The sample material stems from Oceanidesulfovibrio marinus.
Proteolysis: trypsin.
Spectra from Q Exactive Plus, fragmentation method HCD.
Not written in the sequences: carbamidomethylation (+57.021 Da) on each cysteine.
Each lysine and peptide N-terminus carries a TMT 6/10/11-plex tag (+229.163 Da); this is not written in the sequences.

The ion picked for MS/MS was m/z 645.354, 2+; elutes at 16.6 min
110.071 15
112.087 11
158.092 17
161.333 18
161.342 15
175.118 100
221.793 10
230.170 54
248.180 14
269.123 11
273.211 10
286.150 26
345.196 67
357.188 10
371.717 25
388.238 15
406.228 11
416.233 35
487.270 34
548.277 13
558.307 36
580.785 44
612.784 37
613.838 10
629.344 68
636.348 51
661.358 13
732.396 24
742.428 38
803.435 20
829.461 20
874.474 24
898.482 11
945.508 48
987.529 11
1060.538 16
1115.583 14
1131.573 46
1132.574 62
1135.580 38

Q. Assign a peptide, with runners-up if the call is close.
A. DAAAAISSAQR 99%

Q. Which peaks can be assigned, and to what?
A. 112.09: immonium R-NH3 | 158.09: y(1)-NH3 | 175.12: y(1) | 230.17: intact tag | 286.15: y(2)-NH3 | 345.20: b(1) | 357.19: y(3)-NH3 | 388.24: a(2) | 416.23: b(2) | 487.27: b(3) | 548.28: y(5) | 558.31: b(4) | 629.34: b(5) | 636.35: precursor-H2O++ | 661.36: y(6) | 732.40: y(7) | 742.43: b(6) | 803.44: y(8) | 829.46: b(7) | 874.47: y(9) | 898.48: b(8)-H2O | 945.51: y(10) | 987.53: b(9) | 1115.58: b(10)

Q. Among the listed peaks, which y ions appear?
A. y1, y5, y6, y7, y8, y9 and y10.